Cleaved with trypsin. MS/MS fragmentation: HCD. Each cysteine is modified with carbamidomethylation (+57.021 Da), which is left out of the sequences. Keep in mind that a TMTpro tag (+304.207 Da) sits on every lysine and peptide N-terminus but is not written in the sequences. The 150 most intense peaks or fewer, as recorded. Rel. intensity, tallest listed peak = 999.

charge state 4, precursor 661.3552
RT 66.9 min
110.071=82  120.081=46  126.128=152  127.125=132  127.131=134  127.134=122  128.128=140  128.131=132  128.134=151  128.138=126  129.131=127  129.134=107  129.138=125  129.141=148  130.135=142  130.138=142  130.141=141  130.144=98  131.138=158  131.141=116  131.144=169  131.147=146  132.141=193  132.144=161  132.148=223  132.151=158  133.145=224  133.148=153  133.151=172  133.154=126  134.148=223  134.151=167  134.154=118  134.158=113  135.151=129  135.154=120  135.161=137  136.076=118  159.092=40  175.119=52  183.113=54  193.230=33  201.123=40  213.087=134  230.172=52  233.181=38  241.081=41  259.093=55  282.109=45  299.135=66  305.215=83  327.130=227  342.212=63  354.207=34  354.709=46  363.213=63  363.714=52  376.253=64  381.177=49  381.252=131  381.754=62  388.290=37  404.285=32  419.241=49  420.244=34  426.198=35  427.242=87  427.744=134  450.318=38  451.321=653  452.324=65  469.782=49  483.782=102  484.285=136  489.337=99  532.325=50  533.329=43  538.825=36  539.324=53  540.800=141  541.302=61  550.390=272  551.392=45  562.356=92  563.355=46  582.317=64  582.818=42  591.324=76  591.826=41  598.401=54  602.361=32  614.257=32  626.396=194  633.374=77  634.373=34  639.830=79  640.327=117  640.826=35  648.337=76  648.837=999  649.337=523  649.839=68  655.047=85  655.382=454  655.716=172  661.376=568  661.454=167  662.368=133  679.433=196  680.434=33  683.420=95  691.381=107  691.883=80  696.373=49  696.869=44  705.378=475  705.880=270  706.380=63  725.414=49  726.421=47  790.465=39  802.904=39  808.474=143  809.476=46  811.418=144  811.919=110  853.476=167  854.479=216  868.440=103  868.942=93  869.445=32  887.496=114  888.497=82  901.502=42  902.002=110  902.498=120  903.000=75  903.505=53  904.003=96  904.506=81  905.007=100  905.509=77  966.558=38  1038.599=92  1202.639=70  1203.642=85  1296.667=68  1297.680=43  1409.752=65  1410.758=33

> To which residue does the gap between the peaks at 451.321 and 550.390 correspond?
Gap of 99.069 observed, consistent with residue mass 99.068 for valine (V).

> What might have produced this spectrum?
ALHGPWNTDLPDNVEEVK (firm, 99%)

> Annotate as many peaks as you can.
648.84,b9++
451.32,y1
649.34,b9++ isotope
705.38,b10++
550.39,y2
705.88,b10++ isotope
327.13,int. PDN
133.15,tag reporter
134.15,tag reporter
132.15,tag reporter
679.43,y3
626.40,b3
132.14,tag reporter
133.15,tag reporter
131.14,tag reporter
134.15,tag reporter
132.14,tag reporter
132.15,tag reporter
131.14,tag reporter
133.15,tag reporter
126.13,tag reporter
128.13,tag reporter
129.14,tag reporter
131.15,tag reporter
811.42,b12++
808.47,y4
130.14,tag reporter
130.14,tag reporter
540.80,b7++
130.14,tag reporter
128.13,tag reporter
135.16,tag reporter
127.13,tag reporter
213.09,int. PD
128.13,tag reporter
127.13,tag reporter
135.15,tag reporter
129.13,tag reporter
128.14,tag reporter
133.15,tag reporter
129.14,tag reporter
127.13,tag reporter
135.15,tag reporter
134.15,tag reporter
640.33,b9-NH3++
131.14,tag reporter
134.16,tag reporter
811.92,b12++ isotope
129.13,tag reporter
868.44,b13++
483.78,b6++
489.34,b2
130.14,tag reporter
683.42,b4
868.94,b13++ isotope
305.22,whole tag
110.07,imm H
639.83,b9-H2O++
591.32,b8++
649.84,b9++ 2nd isotope
1296.67,b9
452.32,y1 isotope
1409.75,b10
376.25,b1
582.32,b8-H2O++
706.38,b10++ 2nd isotope
342.21,b4++
541.30,b7++ isotope
259.09,int. EE
598.40,a3
696.37,b10-H2O++
809.48,y4 isotope
551.39,y2 isotope
696.87,b10-H2O++ isotope
1297.68,b9 isotope
582.82,b8-H2O++ isotope
591.83,b8++ isotope
241.08,int. EE-H2O
159.09,imm W
802.90,b12-NH3++
790.47,y4-H2O
966.56,b6
426.20,int. PDNV
640.83,b9-NH3++ isotope
680.43,y3 isotope
1410.76,b10 isotope
614.26,int. PWNTD
869.45,b13++ 2nd isotope

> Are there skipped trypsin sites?
Zero.

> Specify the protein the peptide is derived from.
Protein TASOR 2 (TASOR2, Q5VWN6), residues 773 to 790.